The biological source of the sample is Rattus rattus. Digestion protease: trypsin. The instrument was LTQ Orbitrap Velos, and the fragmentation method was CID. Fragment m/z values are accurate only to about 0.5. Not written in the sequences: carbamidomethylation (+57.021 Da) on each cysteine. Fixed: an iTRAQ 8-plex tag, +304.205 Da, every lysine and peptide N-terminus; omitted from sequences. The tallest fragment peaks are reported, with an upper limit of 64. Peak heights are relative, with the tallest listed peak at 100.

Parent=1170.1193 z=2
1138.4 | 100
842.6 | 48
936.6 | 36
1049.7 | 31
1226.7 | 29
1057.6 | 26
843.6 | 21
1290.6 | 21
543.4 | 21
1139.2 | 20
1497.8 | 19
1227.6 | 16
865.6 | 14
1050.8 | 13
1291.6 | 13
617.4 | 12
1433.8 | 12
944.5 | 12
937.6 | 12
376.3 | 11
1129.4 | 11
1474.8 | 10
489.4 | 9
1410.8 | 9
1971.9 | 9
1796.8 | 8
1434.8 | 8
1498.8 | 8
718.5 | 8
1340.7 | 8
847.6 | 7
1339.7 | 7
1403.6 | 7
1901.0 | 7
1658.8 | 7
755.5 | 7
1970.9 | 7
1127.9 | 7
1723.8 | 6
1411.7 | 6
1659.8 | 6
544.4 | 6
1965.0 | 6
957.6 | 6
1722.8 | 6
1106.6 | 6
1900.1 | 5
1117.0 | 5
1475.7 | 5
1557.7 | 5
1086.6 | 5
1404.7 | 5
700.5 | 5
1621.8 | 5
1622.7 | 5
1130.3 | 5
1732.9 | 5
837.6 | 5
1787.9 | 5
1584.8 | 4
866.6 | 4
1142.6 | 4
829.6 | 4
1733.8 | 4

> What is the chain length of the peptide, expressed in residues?
It has 19 residues.

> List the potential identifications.
ALQTFAIGM[Oxidation]EDSPDLLAAR
Estimated confidence: fairly confident

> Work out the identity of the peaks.
376.3: b1, 489.4: b2, 543.4: y5, 544.4: y5 M+1, 617.4: b3, 700.5: b4-18, 718.5: b4, 755.5: y7, 837.6: a5, 842.6: y8, 843.6: y8 M+1, 847.6: b5-18, 865.6: b5, 866.6: b5 M+1, 936.6: b6, 937.6: b6 M+1, 957.6: y9, 1049.7: b7, 1050.8: b7 M+1, 1086.6: y10, 1106.6: b8, 1290.6: y12, 1291.6: y12 M+1, 1403.6: y13, 1404.7: y13 M+1, 1474.8: y14, 1475.7: y14 M+1, 1497.8: b11, 1498.8: b11 M+1, 1584.8: b12, 1621.8: y15, 1622.7: y15 M+1, 1722.8: y16, 1723.8: y16 M+1, 1796.8: b14

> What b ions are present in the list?
b1, b2, b3, b4, b5, b6, b7, b8, b11, b12 and b14.

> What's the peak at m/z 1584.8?
It is b12 at m/z 1584.8: the first 12 residues (ALQTFAIGMEDS), charge 1+.

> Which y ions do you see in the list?
y5, y7, y8, y9, y10, y12, y13, y14, y15 and y16.

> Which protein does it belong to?
Asparagine synthetase [glutamine-hydrolyzing] (Asns, P49088, Rattus norvegicus), residues 282 to 300.